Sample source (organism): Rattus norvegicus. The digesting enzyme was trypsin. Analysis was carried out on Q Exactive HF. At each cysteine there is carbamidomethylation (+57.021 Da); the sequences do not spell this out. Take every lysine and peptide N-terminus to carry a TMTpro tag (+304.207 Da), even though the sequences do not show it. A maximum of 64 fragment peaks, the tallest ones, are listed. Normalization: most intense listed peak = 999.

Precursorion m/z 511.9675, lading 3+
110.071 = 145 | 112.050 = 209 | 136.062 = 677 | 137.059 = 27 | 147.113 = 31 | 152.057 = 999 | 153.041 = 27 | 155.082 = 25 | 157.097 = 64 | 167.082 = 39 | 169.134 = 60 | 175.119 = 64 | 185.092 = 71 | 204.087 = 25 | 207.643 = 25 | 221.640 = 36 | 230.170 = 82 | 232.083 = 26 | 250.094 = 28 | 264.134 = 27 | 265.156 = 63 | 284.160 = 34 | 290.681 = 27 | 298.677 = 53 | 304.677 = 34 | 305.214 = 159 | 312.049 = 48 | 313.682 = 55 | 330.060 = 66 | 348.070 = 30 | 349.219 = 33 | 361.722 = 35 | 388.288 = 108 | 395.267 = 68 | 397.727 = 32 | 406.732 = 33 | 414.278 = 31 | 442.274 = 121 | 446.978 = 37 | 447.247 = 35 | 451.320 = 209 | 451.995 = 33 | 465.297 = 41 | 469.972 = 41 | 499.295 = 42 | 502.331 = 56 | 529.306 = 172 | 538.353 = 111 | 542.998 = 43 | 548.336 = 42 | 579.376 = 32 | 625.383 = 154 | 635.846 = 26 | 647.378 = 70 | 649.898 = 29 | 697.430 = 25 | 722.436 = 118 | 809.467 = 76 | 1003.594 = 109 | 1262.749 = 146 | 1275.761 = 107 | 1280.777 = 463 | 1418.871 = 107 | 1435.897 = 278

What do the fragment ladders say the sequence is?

Since the precursor at m/z 511.9675 has charge 3+, its neutral mass is 1532.881 Da.

y series, read from the C-terminus, starting from water plus a proton (19.018):
y1 451.320: +432.302 = K(+304.21)
y2 538.353: +87.033 = S
y3 625.383: +87.030 = S
y4 722.436: +97.053 = P
y5 809.467: +87.031 = S
MH+ minus the last y ion: 724.42 = residues left unassigned

Start at 1.007 (a proton) and follow the b series from the N-terminus:
b1 442.274: +441.267 = H with the terminal +304.21
b2 529.306: +87.032 = S

Across the two ladders, b 529.306 to the complement of y 809.467: 196.12 = a gap (could be P + V, in either order)

From these steps alone: HS[gap 196.12]SPSSK.

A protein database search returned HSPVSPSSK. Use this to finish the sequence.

196.12: PV, 196.121 by calculation
Whole peptide: calculated 1532.881 Da, measured 1532.881.

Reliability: very strong
Peaks accounted for: {"110.071": "immonium H", "221.640": "b1²⁺", "265.156": "b2²⁺", "284.160": "internal SPV", "304.677": "b3-H2O²⁺", "305.214": "whole tag", "313.682": "b3²⁺", "361.722": "y4²⁺", "397.727": "b5-H2O²⁺", "406.732": "b5²⁺", "414.278": "a1", "442.274": "b1", "451.320": "y1", "529.306": "b2", "538.353": "y2", "625.383": "y3", "722.436": "y4", "809.467": "y5"}